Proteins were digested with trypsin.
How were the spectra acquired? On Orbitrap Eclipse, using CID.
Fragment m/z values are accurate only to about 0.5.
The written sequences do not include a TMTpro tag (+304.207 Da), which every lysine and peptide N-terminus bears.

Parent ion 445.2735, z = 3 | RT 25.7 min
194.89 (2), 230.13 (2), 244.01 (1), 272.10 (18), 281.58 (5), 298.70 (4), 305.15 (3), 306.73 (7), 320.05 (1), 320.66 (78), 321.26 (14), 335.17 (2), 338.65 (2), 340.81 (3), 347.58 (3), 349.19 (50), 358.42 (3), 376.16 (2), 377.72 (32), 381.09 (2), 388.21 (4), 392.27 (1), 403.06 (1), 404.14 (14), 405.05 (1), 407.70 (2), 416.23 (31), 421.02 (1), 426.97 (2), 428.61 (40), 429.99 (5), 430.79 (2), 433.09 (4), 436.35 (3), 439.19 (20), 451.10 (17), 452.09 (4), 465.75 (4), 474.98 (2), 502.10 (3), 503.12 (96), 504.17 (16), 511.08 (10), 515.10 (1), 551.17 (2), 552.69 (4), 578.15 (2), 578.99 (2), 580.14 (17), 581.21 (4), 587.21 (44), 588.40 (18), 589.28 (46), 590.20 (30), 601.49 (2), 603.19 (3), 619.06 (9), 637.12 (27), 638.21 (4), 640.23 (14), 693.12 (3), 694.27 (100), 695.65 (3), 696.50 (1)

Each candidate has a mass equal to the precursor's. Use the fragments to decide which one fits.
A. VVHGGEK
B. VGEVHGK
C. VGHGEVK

The peptide is VVHGGEK (A). The counts of b and y ions that match are 13 for A, 4 for B and 4 for C.

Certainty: 99%
Marked peaks:
b3^2+: 320.66
y4^2+: 347.58
b4^2+: 349.19
b5^2+: 377.72
b1: 404.14
b1 13C: 405.05
y5^2+: 416.23
prec-H2O^3+: 439.19
y1: 451.10
y1 13C: 452.09
y6^2+: 465.75
b2: 503.12
b2 13C: 504.17
y2: 580.14
y2 13C: 581.21
y3: 637.12
y3 13C: 638.21
b3: 640.23
y4: 694.27